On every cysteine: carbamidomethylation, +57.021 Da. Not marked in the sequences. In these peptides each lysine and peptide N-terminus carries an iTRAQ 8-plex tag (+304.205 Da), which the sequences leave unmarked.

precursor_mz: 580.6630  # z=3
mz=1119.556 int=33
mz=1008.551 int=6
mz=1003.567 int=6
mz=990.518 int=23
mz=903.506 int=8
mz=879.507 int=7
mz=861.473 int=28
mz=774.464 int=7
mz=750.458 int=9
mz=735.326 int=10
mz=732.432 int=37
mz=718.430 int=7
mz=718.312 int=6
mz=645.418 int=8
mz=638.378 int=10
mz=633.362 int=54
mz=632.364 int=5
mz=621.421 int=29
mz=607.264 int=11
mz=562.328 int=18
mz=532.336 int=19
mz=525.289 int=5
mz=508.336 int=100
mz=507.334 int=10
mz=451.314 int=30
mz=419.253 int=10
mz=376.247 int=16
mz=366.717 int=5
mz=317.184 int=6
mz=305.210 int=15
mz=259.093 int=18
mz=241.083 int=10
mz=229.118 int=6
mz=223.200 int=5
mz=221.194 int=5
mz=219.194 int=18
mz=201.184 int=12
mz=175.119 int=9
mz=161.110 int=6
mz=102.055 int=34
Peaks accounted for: 451.314 y1 +K | 508.336 y2 +G | 621.421 y3 +I | 750.458 y4 +E | 879.507 y5 +E | 1008.551 y6 +E | 376.247 b1 +A | 562.328 b2 +W | 633.362 b3 +A | 732.432 b4 +V | 861.473 b5 +E | 990.518 b6 +E | 1119.556 b7 +E | 229.118 internal VE | 241.083 internal EE-18 | 259.093 internal EE | 102.055 imm(E) | 305.210 intact tag
Top candidate: AWAVEEEIGK [99%]
Modifications: only the fixed ones
Calculated mass: 1738.9715 Da
Mass error: -2.5 ppm
Backbone bonds with an ion: 9 of 9
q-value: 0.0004
Precursor neutral mass: 1738.967 Da

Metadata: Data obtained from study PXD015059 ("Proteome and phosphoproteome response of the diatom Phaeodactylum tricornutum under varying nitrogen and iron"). The sample is from Phaeodactylum tricornutum. The diatom Phaeodactylum tricornutum was grown under varying iron levels over a diel cycle, or under short-term nitrogen changes with different nitrogen sources. The proteome and phosphoproteome were profiled with iTRAQ labelling to find phosphorylation changes tied to nutrient status. Recorded for this sample: material: cells. Protease used: trypsin. The spectra were recorded on LTQ Orbitrap Velos.